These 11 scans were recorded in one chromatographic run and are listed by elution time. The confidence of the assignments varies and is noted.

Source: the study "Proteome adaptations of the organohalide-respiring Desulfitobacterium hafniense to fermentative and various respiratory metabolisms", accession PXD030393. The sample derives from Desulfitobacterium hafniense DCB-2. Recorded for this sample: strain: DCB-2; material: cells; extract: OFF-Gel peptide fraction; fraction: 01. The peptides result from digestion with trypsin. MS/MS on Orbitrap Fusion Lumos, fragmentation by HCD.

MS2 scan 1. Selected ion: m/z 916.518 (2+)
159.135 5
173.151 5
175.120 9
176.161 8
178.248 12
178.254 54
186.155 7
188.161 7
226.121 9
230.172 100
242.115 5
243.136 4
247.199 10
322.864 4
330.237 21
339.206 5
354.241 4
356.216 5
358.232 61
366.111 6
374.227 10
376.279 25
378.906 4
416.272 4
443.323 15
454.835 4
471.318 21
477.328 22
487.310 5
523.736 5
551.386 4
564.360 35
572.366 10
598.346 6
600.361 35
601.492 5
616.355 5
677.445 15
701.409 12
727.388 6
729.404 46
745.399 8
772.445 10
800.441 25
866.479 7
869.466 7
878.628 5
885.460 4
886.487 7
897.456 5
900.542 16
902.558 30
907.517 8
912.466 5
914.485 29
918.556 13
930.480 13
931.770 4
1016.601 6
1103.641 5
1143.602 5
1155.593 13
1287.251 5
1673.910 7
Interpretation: (+229.16)-QLEEANP(+15.99)QLSTK(+229.16)
Estimated confidence: likely
Ions assigned: 230.172 [tag ion] | 358.232 [b_1] | 729.404 [b_4] | 600.361 [b_3] | 564.360 [y_3] | 914.485 [b_6] | 800.441 [b_5] | 376.279 [y_1] | 477.328 [y_2] | 471.318 [b_2] | 330.237 [a_1] | 900.542 [y_6-H2O] | 677.445 [y_4] | 443.323 [a_2] | 1155.593 [b_8] | 918.556 [y_6] | 701.409 [a_4] | 772.445 [a_5] | 572.366 [a_3] | 907.517 [p-H2O 2+] | 886.487 [a_6] | 242.115 [internal-P(+15.99)Q] | 1103.641 [y_8] | 897.456 [b_6-NH3] | 243.136 [internal-LE]

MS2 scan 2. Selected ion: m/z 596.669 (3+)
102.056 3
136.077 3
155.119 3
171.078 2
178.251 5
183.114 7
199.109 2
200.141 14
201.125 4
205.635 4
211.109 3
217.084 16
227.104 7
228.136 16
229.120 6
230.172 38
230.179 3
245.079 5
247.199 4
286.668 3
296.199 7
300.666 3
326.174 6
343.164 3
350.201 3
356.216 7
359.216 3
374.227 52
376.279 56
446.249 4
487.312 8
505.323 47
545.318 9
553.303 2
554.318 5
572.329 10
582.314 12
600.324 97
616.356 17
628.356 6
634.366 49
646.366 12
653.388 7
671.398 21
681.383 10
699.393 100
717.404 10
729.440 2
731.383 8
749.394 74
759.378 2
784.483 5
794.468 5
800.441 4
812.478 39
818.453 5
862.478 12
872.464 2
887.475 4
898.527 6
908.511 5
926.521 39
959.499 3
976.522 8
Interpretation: not identified

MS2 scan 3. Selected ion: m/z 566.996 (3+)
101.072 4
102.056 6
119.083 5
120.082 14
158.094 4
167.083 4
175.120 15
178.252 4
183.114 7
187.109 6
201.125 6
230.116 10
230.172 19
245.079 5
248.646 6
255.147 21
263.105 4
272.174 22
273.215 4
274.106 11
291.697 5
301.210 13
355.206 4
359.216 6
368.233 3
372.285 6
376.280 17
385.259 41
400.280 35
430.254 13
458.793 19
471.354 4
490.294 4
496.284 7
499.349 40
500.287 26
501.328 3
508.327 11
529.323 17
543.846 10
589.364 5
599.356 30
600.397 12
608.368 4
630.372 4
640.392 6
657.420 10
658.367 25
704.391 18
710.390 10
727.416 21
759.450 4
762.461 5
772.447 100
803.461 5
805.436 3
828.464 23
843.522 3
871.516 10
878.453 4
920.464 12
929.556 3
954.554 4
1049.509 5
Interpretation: (+229.16)-AVVTGDVTQVDLPR
Estimated confidence: confident
Ions assigned: 772.447 [b_6] | 385.259 [y_3] | 499.349 [b_3] | 400.280 [b_2] | 599.356 [y_5] | 500.287 [y_4] | 828.464 [y_7] | 272.174 [y_2] | 255.147 [y_2-NH3] | 727.416 [y_6] | 230.172 [tag ion] | 175.120 [y_1] | 301.210 [b_1] | 600.397 [b_4] | 274.106 [internal-TGD] | 871.516 [b_7] | 657.420 [b_5] | 230.116 [internal-TQ] | 710.390 [y_6-NH3] | 183.114 [internal-VT-H2O] | 201.125 [internal-VT] | 372.285 [a_2] | 954.554 [b_8-H2O] | 273.215 [a_1] | 355.206 [y_6-H2O 2+] | 471.354 [a_3] | 158.094 [y_1-NH3] | 101.072 [immonium Q] | 368.233 [y_3-NH3] | 843.522 [a_7]

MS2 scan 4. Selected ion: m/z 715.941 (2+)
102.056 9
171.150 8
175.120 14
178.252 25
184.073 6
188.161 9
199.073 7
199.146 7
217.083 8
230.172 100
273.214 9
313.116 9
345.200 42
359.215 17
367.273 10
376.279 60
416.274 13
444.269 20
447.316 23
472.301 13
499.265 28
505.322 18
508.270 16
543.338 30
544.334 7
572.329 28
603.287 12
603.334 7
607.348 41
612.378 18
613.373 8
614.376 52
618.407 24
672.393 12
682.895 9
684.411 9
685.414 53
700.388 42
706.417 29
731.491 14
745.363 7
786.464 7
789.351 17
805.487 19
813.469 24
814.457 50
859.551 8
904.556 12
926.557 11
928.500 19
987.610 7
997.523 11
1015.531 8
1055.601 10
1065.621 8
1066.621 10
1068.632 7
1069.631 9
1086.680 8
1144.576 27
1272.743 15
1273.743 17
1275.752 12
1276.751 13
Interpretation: (+229.16)-DVQQILQ(+0.98)K(+229.16)
Estimated confidence: confident
Ions assigned: 230.172 [tag ion] | 376.279 [y_1] | 700.388 [b_4] | 345.200 [b_1] | 572.329 [b_3] | 618.407 [y_3] | 813.469 [b_5] | 444.269 [b_2] | 505.322 [y_2] | 731.491 [y_4] | 416.274 [a_2] | 672.393 [a_4] | 926.557 [b_6] | 1055.601 [b_7] | 859.551 [y_5] | 1086.680 [y_7] | 544.334 [a_3] | 987.610 [y_6]

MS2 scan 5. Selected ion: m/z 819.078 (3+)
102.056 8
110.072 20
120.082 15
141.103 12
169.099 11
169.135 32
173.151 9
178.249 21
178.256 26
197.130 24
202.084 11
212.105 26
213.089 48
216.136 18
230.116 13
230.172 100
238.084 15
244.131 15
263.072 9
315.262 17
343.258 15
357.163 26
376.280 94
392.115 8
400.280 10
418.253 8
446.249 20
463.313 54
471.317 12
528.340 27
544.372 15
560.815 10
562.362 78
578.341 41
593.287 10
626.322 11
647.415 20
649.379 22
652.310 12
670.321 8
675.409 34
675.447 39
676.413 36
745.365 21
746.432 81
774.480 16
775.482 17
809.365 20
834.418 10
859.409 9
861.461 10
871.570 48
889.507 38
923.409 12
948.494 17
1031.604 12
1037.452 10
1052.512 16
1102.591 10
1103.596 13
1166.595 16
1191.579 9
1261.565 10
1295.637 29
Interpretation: (+229.16)-SEM(+15.99)TDNNSSNVC(+57.02)PVIWK(+229.16)
Estimated confidence: confident
Ions assigned: 230.172 [tag ion] | 376.280 [y_1] | 562.362 [y_2] | 871.570 [y_5] | 675.447 [y_3] | 357.163 [internal-VC(+57.02)P] | 745.365 [b_5-CH4SO] | 809.365 [b_5] | 446.249 [b_2] | 923.409 [b_6] | 1031.604 [y_6] | 593.287 [b_3] | 1261.565 [b_10-CH4SO] | 1037.452 [b_7] | 859.409 [b_6-CH4SO] | 418.253 [a_2] | 102.056 [immonium E]

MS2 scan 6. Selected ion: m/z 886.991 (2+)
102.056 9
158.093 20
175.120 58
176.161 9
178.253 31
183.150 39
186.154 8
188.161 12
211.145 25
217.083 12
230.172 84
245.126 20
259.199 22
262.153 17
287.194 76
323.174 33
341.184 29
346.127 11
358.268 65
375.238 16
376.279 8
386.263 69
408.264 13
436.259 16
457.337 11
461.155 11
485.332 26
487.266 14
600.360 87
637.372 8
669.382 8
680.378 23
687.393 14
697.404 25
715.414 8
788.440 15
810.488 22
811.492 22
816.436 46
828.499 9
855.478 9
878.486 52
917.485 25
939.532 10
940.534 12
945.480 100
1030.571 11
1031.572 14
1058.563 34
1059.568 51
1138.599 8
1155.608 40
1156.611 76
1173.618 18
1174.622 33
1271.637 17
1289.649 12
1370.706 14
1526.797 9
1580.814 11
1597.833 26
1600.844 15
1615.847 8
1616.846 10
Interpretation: (+229.16)-GVVDSEELP(+15.99)LNISR
Estimated confidence: likely
Ions assigned: 945.480 [b_7] | 600.360 [b_4] | 230.172 [tag ion] | 287.194 [b_1] | 386.263 [b_2] | 358.268 [a_2] | 175.120 [y_1] | 816.436 [b_6] | 1155.608 [y_10-H2O] | 1058.563 [b_8] | 341.184 [internal-P(+15.99)LN] | 485.332 [b_3] | 697.404 [y_6-H2O] | 917.485 [a_7] | 811.492 [y_7-H2O isotope] | 259.199 [a_1] | 810.488 [y_7-H2O] | 158.093 [y_1-NH3] | 245.126 [y_2-NH3] | 1173.618 [y_10] | 262.153 [y_2] | 375.238 [y_3] | 788.440 [a_6] | 687.393 [b_5] | 217.083 [internal-SE] | 940.534 [y_8-H2O isotope] | 461.155 [internal-DSEE] | 457.337 [a_3] | 346.127 [internal-SEE] | 1030.571 [a_8] | 939.532 [y_8-H2O] | 102.056 [immonium E] | 828.499 [y_7] | 715.414 [y_6] | 669.382 [b_5-H2O]

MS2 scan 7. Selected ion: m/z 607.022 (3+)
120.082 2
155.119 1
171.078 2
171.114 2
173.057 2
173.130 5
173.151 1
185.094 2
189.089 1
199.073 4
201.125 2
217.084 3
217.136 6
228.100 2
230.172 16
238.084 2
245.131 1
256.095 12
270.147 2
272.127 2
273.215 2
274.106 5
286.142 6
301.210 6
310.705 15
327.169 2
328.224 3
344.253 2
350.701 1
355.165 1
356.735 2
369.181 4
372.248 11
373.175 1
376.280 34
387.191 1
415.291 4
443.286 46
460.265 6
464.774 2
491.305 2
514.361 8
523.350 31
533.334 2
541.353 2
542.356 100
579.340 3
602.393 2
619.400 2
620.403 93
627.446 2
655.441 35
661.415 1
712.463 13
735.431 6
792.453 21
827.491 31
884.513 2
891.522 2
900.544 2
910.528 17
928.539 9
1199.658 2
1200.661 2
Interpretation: (+229.16)-AAAVIGDTVGDPFK(+229.16)
Estimated confidence: confident
Ions assigned: 542.356 [b_4] | 620.403 [y_3] | 443.286 [b_3] | 655.441 [b_5] | 376.280 [y_1] | 523.350 [y_2] | 827.491 [b_7] | 792.453 [y_5] | 910.528 [b_8-H2O] | 230.172 [tag ion] | 310.705 [y_3 2+] | 712.463 [b_6] | 256.095 [internal-GDT-H2O] | 372.248 [b_2] | 928.539 [b_8] | 514.361 [a_4] | 286.142 [internal-IGD] | 301.210 [b_1] | 217.136 [internal-PF-CO] | 735.431 [y_4] | 173.130 [internal-TV-CO] | 274.106 [internal-GDT] | 199.073 [internal-DT-H2O] | 415.291 [a_3] | 369.181 [internal-VGDP] | 217.084 [internal-DT] | 627.446 [a_5] | 1200.661 [b_11 isotope] | 201.125 [internal-TV] | 891.522 [y_6] | 1199.658 [b_11] | 272.127 [internal-VGD] | 273.215 [a_1] | 344.253 [a_2] | 900.544 [a_8] | 120.082 [immonium F] | 171.114 [internal-AV] | 173.057 [internal-GD] | 602.393 [y_3-H2O] | 189.089 [internal-DT-CO] | 245.131 [internal-PF] | 373.175 [internal-GDTV] | 387.191 [internal-IGDT]

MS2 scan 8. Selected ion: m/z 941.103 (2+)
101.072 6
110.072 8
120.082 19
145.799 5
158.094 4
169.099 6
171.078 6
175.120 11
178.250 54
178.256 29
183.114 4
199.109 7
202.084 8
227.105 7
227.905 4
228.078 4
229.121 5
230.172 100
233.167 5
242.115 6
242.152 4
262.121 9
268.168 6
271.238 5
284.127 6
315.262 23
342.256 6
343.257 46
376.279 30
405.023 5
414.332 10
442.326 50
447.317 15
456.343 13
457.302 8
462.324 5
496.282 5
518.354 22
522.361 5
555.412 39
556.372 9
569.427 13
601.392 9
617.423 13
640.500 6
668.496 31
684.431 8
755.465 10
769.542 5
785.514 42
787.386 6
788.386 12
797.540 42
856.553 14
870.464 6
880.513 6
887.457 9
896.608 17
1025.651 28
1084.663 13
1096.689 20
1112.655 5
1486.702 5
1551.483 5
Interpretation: (+229.16)-IVLLEVEAPAVAAK(+229.16)
Estimated confidence: confident
Ions assigned: 230.172 [tag ion] | 442.326 [b_2] | 343.257 [b_1] | 785.514 [y_6] | 797.540 [b_5] | 555.412 [b_3] | 668.496 [b_4] | 376.279 [y_1] | 1025.651 [b_7] | 315.262 [a_1] | 518.354 [y_3] | 1096.689 [b_8] | 896.608 [b_6] | 447.317 [y_2] | 856.553 [y_7] | 617.423 [y_4] | 1084.663 [y_9] | 414.332 [a_2] | 640.500 [a_4] | 169.099 [internal-AP] | 268.168 [internal-PAV] | 229.121 [internal-EV] | 769.542 [a_5] | 242.152 [internal-AVA]

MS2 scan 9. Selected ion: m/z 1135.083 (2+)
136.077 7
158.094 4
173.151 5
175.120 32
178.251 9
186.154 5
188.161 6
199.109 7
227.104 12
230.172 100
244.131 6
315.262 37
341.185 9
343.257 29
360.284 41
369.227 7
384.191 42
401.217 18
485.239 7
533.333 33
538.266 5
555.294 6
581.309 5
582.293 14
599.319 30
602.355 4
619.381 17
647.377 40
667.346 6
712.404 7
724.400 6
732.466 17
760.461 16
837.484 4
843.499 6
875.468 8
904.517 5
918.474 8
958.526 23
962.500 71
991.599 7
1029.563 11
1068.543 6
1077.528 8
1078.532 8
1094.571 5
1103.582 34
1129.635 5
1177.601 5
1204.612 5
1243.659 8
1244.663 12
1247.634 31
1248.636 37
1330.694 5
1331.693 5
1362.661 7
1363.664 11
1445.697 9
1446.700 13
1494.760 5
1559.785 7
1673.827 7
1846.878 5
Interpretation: (+229.16)-IW(+3.99)NLM(+15.99)DAVDSYIPTPER
Estimated confidence: probable
Ions assigned: 230.172 [tag ion] | 962.500 [y_8] | 384.191 [y_3-NH3] | 647.377 [b_3] | 1248.636 [y_11 isotope] | 315.262 [a_1] | 533.333 [b_2] | 175.120 [y_1] | 1247.634 [y_11] | 599.319 [y_5] | 343.257 [b_1] | 958.526 [b_6-CH4SO] | 401.217 [y_3] | 732.466 [a_4] | 619.381 [a_3] | 760.461 [b_4] | 582.293 [y_5-NH3] | 1446.700 [y_13-CH4SO isotope] | 227.104 [internal-PE] | 1244.663 [b_9-CH4SO isotope] | 1363.664 [y_12 isotope] | 1029.563 [b_7-CH4SO] | 1445.697 [y_13-CH4SO] | 1243.659 [b_9-CH4SO] | 1078.532 [y_9 isotope] | 1077.528 [y_9] | 875.468 [y_7] | 199.109 [internal-PT] | 712.404 [y_6] | 485.239 [y_4-NH3] | 136.077 [immonium Y] | 1362.661 [y_12] | 843.499 [b_5-CH4SO] | 1331.693 [b_10-CH4SO isotope] | 581.309 [y_5-H2O] | 1330.694 [b_10-CH4SO] | 158.094 [y_1-NH3]

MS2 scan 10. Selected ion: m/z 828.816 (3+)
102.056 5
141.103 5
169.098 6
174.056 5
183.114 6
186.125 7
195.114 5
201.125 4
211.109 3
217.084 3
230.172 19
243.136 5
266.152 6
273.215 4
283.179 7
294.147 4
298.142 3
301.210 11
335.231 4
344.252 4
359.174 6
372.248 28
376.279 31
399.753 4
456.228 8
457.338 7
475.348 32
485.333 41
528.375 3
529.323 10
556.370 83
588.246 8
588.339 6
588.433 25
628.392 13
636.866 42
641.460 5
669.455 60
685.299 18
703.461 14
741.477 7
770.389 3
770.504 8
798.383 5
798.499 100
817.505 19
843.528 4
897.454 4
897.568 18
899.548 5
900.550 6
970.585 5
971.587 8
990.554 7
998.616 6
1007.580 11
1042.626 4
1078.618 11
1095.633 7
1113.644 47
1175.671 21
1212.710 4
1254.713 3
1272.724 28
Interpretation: (+229.16)-AAIALEVTDVPPAW(+3.99)NDIVK(+229.16)
Estimated confidence: probable
Ions assigned: 798.499 [b_6] | 556.370 [b_4] | 669.455 [b_5] | 1113.644 [b_9] | 636.866 [y_9 2+] | 485.333 [b_3] | 475.348 [y_2] | 376.279 [y_1] | 372.248 [b_2] | 1272.724 [y_9] | 588.433 [y_3] | 1175.671 [y_8] | 230.172 [tag ion] | 817.505 [y_5] | 897.568 [b_7] | 685.299 [internal-PPAW(+3.99)ND] | 703.461 [y_4] | 1007.580 [y_6] | 1078.618 [y_7] | 301.210 [b_1] | 456.228 [internal-PPAW(+3.99)] | 770.504 [a_6] | 588.246 [internal-PAW(+3.99)ND] | 1095.633 [b_9-H2O] | 457.338 [a_3] | 990.554 [y_6-NH3] | 183.114 [internal-VT-H2O] | 266.152 [internal-PPA] | 169.098 [internal-PA] | 588.339 [y_8 2+] | 359.174 [internal-PAW(+3.99)] | 998.616 [b_8] | 102.056 [immonium E] | 195.114 [internal-PP] | 641.460 [a_5] | 243.136 [internal-LE] | 141.103 [internal-PA-CO] | 201.125 [internal-VT] | 344.252 [a_2] | 1212.710 [b_10] | 273.215 [a_1] | 528.375 [a_4] | 217.084 [internal-TD] | 1254.713 [y_9-H2O]

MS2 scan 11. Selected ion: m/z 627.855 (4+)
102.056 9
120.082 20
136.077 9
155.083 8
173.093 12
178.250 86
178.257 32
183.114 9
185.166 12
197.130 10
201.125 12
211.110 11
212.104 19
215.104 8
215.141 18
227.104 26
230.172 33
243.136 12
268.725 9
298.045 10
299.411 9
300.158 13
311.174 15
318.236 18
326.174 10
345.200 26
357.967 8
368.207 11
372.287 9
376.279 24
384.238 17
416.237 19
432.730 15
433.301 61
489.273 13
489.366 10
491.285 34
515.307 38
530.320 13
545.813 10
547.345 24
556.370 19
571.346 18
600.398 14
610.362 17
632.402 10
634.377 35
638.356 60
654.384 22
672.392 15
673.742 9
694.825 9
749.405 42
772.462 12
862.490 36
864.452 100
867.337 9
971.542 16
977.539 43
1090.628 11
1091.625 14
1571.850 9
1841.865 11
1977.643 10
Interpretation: (+229.16)-AW(+3.99)FPEIIEVGATVLDSNGK(+229.16)
Estimated confidence: probable
Ions assigned: 864.452 [b_5] | 433.301 [y_2] | 638.356 [b_3] | 977.539 [b_6] | 749.405 [y_5] | 862.490 [y_6] | 634.377 [y_4] | 491.285 [b_2] | 230.172 [tag ion] | 376.279 [y_1] | 547.345 [y_3] | 120.082 [immonium F] | 610.362 [a_3] | 1091.625 [b_7 isotope] | 530.320 [y_3-NH3] | 1090.628 [b_7] | 102.056 [immonium E]